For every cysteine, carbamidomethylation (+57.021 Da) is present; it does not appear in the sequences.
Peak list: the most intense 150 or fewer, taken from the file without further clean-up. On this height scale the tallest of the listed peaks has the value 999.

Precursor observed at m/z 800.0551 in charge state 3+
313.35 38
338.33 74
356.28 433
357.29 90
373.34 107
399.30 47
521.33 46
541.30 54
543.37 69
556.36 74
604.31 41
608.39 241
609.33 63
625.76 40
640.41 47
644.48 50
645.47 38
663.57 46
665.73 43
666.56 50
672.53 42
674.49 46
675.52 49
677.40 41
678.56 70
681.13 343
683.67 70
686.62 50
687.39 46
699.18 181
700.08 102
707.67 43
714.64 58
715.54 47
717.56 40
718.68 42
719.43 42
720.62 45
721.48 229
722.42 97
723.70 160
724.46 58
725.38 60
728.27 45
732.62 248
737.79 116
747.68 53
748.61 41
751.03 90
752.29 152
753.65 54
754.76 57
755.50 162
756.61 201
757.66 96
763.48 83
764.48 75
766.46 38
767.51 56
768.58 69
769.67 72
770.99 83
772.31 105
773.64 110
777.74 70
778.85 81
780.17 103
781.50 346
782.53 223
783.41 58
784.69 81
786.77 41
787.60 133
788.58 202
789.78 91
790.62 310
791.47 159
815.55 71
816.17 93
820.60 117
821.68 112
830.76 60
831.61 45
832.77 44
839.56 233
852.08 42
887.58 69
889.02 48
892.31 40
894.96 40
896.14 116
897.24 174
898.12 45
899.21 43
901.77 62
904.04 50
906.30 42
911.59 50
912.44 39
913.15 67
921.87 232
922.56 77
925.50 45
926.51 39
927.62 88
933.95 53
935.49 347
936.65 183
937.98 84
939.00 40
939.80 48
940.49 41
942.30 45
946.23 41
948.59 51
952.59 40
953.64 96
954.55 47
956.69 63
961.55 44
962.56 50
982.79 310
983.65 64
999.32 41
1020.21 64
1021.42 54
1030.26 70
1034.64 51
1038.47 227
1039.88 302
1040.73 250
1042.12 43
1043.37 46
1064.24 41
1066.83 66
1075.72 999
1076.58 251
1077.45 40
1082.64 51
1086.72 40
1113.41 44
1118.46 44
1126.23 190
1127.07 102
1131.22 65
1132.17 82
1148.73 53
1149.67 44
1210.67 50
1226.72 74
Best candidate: FTADGNYRIPDNVDVISESSAK
Chance of being right: 99%
Modifications: none; Elemental formula: C103H160N28O38; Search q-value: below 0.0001
Explained peaks: {"521.33": "y(5)", "608.39": "y(6)", "609.33": "y(6) isotope", "681.13": "y(13)^2+", "721.48": "y(7)", "722.42": "y(7) isotope", "732.62": "b(13)^2+", "737.79": "y(14)^2+", "752.29": "b(7)-17", "820.60": "y(8)", "839.56": "b(15)^2+", "896.14": "b(16)^2+", "897.24": "y(16)^2+", "925.50": "b(8)", "935.49": "y(9)", "936.65": "y(9) isotope", "982.79": "y(18)^2+", "1034.64": "y(10)", "1038.47": "b(9)", "1039.88": "y(19)^2+", "1075.72": "y(20)^2+", "1126.23": "y(21)^2+"}

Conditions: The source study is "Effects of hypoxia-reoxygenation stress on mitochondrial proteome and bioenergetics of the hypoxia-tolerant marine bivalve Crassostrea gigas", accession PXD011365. Organism of origin: Magallana gigas. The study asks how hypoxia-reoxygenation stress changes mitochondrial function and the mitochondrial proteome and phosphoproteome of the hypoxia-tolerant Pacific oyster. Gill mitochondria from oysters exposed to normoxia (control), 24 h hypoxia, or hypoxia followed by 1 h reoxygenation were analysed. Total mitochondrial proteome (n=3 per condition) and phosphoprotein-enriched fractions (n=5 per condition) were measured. The sample: material: gill mitochondria; extract: phosphoprotein-enriched mitochondrial proteins. Peptides were generated by digestion with trypsin. Precursor fragmentation: CID. Expect fragment mass errors of up to 0.5 m/z.